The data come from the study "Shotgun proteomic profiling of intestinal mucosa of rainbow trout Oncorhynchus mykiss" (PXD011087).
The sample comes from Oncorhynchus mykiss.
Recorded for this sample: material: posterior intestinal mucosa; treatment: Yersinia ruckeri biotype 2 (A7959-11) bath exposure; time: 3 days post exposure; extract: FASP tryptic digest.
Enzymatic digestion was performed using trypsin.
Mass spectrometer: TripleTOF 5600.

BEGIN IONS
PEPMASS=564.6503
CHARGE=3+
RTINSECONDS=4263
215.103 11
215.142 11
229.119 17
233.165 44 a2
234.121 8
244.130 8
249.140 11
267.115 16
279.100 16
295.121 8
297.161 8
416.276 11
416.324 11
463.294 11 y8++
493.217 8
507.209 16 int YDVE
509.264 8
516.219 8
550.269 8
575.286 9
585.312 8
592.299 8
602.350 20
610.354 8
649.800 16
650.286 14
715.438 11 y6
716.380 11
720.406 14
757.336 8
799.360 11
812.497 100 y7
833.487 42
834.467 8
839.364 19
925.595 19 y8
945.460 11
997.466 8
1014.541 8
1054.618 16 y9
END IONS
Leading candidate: FLYDVELPIADKIR
Chance of being right: 0.90
Molecular formula: C80H126N18O22
Monoisotopic mass: 1690.9294 Da
Precursor mass error: -0.2 ppm
Explained intensity: 36%
Cleavages seen: 4 of 13
Precursor neutral mass: 1690.929 Da
Stretches of unproven order: F1-V5, I9-R14